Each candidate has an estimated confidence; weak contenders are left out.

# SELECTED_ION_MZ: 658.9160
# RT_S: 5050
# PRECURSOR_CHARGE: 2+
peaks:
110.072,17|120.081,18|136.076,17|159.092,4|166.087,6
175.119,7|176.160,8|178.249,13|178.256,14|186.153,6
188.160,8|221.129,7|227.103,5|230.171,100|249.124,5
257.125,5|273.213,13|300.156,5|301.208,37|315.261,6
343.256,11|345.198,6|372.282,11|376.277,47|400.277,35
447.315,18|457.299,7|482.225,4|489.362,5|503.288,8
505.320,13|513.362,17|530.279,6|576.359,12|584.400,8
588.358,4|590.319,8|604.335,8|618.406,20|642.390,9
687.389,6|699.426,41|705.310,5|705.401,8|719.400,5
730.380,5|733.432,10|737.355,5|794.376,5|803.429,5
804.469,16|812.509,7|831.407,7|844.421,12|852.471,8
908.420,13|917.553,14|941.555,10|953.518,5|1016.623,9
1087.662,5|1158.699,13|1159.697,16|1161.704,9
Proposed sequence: [TMT6plex]-AVIADIEK[TMT6plex] (very strong, 99%)
Elemental formula: C54[13C]8H107N11[15N]2O17 | Matched intensity: 52% | Protein match: Homocitrate synthase (Dhaf_1522, B8FP49) | Position in protein: 77-84 | Observed mass: 1315.817 Da | Order taken from the database: none
Explained peaks: 230.171 (tag ion), 273.213 (a(1)+), 300.156 (int IAD), 301.208 (b(1)+), 372.282 (a(2)+), 376.277 (y(1)+), 400.277 (b(2)+), 505.320 (y(2)+), 513.362 (b(3)+), 584.400 (b(4)+), 618.406 (y(3)+), 699.426 (b(5)+), 733.432 (y(4)+), 804.469 (y(5)+), 812.509 (b(6)+), 917.553 (y(6)+), 941.555 (b(7)+), 1016.623 (y(7)+)

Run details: Sample: Desulfitobacterium hafniense DCB-2. Recorded for this sample: strain: DCB-2; material: cells; extract: OFF-Gel peptide fraction; fraction: 01. The sample was digested using trypsin. Instrument: Orbitrap Fusion Lumos (fragmentation by HCD).